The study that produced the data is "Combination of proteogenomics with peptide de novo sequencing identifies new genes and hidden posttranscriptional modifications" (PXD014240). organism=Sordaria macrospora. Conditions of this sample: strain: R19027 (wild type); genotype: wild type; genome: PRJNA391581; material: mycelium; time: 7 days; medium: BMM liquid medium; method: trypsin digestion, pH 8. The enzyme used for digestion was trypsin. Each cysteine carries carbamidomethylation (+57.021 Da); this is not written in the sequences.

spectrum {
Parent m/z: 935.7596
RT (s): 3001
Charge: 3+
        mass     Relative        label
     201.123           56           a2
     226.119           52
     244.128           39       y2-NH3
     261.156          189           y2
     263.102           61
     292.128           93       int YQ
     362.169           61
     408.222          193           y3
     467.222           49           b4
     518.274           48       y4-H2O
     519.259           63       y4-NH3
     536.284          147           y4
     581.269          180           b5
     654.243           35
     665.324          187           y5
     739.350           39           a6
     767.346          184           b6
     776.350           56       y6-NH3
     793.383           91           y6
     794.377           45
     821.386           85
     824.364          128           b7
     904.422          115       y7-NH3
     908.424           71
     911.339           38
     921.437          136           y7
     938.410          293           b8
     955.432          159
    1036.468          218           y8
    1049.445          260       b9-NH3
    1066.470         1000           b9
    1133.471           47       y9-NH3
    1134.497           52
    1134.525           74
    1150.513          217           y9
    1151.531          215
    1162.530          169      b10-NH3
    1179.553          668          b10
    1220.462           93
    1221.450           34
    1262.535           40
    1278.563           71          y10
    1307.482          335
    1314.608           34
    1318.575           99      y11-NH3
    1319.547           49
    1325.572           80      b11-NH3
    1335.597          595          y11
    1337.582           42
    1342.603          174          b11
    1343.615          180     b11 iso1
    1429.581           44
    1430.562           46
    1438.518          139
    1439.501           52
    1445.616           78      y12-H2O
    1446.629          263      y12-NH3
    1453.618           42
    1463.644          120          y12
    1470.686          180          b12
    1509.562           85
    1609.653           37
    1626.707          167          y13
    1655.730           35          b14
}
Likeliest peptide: DLTHNWGNQLYQGQNDQQEQFNK 0.99
Formula: C120H173N37O42 | Precursor error: +1.1 ppm | Matched intensity: 77% | Protein match: Uncharacterized protein (SMACR_00508, A0A8S9A3A0) | Protein positions: 201-223 | Species: Sordaria macrospora